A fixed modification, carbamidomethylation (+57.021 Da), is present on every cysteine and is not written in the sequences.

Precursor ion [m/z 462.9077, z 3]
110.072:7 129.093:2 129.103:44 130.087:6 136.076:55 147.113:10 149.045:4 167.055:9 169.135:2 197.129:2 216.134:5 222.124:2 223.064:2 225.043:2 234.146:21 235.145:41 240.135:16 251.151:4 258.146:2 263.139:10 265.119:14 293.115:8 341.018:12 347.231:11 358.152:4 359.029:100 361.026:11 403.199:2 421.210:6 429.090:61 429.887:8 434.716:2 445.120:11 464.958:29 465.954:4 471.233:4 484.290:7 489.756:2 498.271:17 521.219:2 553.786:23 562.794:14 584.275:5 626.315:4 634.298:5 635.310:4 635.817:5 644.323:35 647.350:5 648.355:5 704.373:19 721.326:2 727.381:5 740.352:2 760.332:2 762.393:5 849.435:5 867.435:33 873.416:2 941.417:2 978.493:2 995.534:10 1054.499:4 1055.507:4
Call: VYEKYGYHISK (prob. 99%)
PTMs: none; Elemental formula: C66H95N15O18; Theoretical neutral mass: 1385.6980 Da; Precursor error: +2.4 ppm; Matched intensity: 60%; Backbone bonds with an ion: 10 of 10; Neutral mass: 1385.701 Da; Residues whose order the peaks leave open: none
Assignments: [(136.08, "Imm-Y"), (129.10, "y1-H2O+"), (235.15, "a2+"), (644.32, "y10++"), (867.44, "y7+"), (553.79, "y9-H2O++"), (234.15, "y2+"), (704.37, "y6+"), (498.27, "y8++"), (240.14, "internal EK-H2O"), (265.12, "internal YE-CO"), (562.79, "y9++"), (347.23, "y3+"), (147.11, "y1+"), (263.14, "b2+"), (995.53, "y8+"), (429.89, "y10+++"), (293.12, "internal YE"), (484.29, "y4+"), (110.07, "Imm-H"), (130.09, "y1-NH3+"), (421.21, "internal YEK"), (216.13, "y2-H2O+"), (849.44, "y7-H2O+"), (584.28, "internal YEKY"), (635.82, "y10-NH3++"), (647.35, "y5+"), (358.15, "internal GYH"), (251.15, "internal HI"), (471.23, "internal GYHI"), (258.15, "internal EK"), (521.22, "internal YGYH"), (489.76, "y8-NH3++"), (403.20, "internal YEK-H2O")]

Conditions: This one is from Homo sapiens. Proteolytic enzyme: trypsin. Peptides were fragmented with HCD.